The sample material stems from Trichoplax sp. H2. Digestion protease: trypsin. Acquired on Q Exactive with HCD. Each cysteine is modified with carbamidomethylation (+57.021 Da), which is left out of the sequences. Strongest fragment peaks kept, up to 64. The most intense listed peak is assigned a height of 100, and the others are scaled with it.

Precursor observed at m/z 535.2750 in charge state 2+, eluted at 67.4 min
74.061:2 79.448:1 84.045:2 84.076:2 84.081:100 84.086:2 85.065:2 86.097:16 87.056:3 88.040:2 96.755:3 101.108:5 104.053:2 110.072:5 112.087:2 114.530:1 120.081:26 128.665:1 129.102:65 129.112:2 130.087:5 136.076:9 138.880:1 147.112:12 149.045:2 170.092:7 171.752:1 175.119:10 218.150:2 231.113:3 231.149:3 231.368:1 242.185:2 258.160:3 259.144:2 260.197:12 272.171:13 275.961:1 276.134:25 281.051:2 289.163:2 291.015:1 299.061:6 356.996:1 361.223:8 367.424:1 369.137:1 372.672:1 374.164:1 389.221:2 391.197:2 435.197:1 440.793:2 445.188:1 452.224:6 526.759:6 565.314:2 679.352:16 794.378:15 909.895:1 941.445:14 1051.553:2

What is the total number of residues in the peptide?
8 amino acid residues.

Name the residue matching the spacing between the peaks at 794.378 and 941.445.
Between the peaks lies a gap of 147.067, matching phenylalanine (F), for which the residue mass is 147.068.

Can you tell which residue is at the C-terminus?
Arginine, i.e. R.

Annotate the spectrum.
  84.08 imm(K-NH3)
  86.10 imm(L/I)
  87.06 imm(N)
  88.04 imm(D)
  101.11 a1
  112.09 imm(R-NH3)
  120.08 imm(F)
  129.11 imm(R)
  136.08 imm(Y)
  175.12 y1
  258.16 b2-H2O
  259.14 b2-NH3
  289.16 y2
  391.20 b3
  435.20 y3-NH3
  452.22 y3
  526.76 precursor-NH3 2+
  565.31 y4
  679.35 y5
  794.38 y6
  941.45 y7

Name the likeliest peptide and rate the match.
KFDNLYNR
Est. probability: 99%
Could also be: -